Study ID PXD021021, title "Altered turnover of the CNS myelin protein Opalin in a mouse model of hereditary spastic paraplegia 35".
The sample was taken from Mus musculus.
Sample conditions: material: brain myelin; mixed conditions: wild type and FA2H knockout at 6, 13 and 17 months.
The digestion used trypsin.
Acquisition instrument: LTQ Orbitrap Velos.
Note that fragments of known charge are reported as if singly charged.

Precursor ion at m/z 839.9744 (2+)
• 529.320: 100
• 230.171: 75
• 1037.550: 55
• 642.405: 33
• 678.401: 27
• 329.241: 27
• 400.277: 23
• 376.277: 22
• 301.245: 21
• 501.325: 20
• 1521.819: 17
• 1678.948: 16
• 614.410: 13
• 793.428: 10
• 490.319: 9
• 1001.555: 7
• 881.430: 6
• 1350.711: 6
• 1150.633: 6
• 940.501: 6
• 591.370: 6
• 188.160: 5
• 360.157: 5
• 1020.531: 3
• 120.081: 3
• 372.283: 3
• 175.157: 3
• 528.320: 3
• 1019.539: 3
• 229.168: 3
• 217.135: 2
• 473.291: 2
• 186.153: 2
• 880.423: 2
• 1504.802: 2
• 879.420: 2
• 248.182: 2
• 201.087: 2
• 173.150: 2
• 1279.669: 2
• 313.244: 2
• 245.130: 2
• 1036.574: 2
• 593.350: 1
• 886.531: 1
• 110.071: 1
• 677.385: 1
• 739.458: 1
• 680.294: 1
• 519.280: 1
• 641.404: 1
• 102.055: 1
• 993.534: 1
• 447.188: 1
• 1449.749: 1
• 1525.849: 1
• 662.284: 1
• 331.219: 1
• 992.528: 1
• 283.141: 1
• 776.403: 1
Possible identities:
1. [+229.1629]-VAEIPFN[+0.9840]STNK[+229.1629] - 0.99
Precursor error: -0.1 ppm
Backbone bonds with an ion: 10 of 10
Observed mass: 1677.934 Da
Identified fragments: 529.320 (b3+), 230.171 (whole tag), 1037.550 (y7+), 642.405 (b4+), 678.401 (y4+), 329.241 (b1+), 400.277 (b2+), 376.277 (y1+), 301.245 (a1+), 501.325 (a3+), 1678.948 (precursor+), 614.410 (a4+), 793.428 (y5+), 490.319 (y2+), 1001.555 (b7+), 1350.711 (y10+), 1150.633 (y8+), 940.501 (y6+), 591.370 (y3+), 360.157 (internal PFN[+0.9840]), 1020.531 (y7-NH3+), 120.081 (imm F), 372.283 (a2+), 1019.539 (y7-H2O+), 217.135 (internal PF-CO), 473.291 (y2-NH3+), 201.087 (internal AE), 1279.669 (y9+), 245.130 (internal PF), 886.531 (b6+), 739.458 (b5+), 519.280 (y7++), 102.055 (imm E), 447.188 (internal PFN[+0.9840]S), 662.284 (internal PFN[+0.9840]STN), 776.403 (y5-NH3+)